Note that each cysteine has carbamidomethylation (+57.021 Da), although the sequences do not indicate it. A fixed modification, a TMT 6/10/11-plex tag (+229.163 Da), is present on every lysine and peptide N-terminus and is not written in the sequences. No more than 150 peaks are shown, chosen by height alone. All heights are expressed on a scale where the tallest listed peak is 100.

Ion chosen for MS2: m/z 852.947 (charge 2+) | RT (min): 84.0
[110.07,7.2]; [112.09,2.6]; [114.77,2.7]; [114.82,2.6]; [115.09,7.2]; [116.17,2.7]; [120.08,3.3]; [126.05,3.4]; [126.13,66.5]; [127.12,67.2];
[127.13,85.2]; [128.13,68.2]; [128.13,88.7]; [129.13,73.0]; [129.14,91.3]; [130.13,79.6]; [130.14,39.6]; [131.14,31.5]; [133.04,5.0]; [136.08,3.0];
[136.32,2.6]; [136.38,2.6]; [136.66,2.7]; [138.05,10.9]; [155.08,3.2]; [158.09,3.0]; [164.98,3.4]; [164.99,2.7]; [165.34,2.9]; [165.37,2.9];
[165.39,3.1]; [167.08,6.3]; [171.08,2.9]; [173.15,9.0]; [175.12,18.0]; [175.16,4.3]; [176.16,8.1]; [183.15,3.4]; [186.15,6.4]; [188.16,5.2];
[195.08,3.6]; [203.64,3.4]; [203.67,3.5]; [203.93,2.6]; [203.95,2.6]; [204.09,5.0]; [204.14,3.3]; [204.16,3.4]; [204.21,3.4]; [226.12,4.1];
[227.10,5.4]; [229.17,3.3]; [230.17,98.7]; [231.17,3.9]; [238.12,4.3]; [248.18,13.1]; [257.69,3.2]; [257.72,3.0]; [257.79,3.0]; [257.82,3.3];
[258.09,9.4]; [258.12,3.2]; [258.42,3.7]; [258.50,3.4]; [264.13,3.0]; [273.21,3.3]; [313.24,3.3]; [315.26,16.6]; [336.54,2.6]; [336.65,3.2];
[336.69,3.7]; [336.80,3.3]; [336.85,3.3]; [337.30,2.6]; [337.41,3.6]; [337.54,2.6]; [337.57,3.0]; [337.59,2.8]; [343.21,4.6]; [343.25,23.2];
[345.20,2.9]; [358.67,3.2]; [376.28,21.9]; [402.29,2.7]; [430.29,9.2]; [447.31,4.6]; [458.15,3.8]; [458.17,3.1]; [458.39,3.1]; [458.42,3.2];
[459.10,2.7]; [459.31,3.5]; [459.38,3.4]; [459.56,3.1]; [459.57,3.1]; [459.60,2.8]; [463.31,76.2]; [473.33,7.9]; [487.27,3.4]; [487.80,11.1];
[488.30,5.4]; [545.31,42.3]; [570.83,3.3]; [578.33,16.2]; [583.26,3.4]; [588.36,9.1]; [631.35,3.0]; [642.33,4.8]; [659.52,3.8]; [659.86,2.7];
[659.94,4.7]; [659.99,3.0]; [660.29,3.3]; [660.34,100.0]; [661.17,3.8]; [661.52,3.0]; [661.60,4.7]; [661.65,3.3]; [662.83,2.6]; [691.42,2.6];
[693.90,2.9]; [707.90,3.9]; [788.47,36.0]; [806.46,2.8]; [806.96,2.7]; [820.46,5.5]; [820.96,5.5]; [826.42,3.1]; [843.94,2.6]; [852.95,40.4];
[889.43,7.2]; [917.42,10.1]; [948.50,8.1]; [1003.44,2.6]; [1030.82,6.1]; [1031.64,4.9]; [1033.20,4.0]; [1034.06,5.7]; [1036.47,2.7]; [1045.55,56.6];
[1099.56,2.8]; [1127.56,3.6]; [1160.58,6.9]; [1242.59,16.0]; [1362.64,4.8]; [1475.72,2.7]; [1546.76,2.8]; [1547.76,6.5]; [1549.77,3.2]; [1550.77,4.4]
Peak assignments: 376.28 = y1 +K; 463.31 = y2 +S; 578.33 = y3 +D; 691.42 = y4 +I; 788.47 = y5 +P; 948.50 = y6 +C; 1045.55 = y7 +P; 1160.58 = y8 +D; 1362.64 = y10 +SD; 343.25 = b1 +L; 430.29 = b2 +S; 545.31 = b3 +D; 660.34 = b4 +D; 917.42 = b6 +PC; 1127.56 = b8 +PI; 1242.59 = b9 +D; 642.33 = b4-H2O; 315.26 = a1; 402.29 = a2; 889.43 = a6; 1099.56 = a8; 843.94 = precursor-H2O^2+; 852.95 = precursor^2+; 258.09 = int PC; 583.26 = int PCPID; 133.04 = immonium C(cam); 230.17 = whole tag; 126.13 = reporter ion; 127.12 = reporter ion; 127.13 = reporter ion; 128.13 = reporter ion; 128.13 = reporter ion; 129.13 = reporter ion; 129.14 = reporter ion; 130.13 = reporter ion; 130.14 = reporter ion; 131.14 = reporter ion; 231.17 = whole tag isotope
Ranking: {"LSDDPCPIDSK": "high, 99%"}
Calculated monoisotopic mass: 1703.8806 Da
Bonds covered: 10 of 10
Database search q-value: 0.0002
Organism: Mus musculus
Observed mass: 1703.879 Da

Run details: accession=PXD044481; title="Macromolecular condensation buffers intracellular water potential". The material is from Mus musculus. The sample: material: primary lung fibroblasts; tmt channels: control, hypoosmotic, hyperosmotic, low temperature, high temperature (duplicates) mixed in one run. The digesting enzyme was trypsin. MS instrument: Q Exactive | fragmentation: HCD.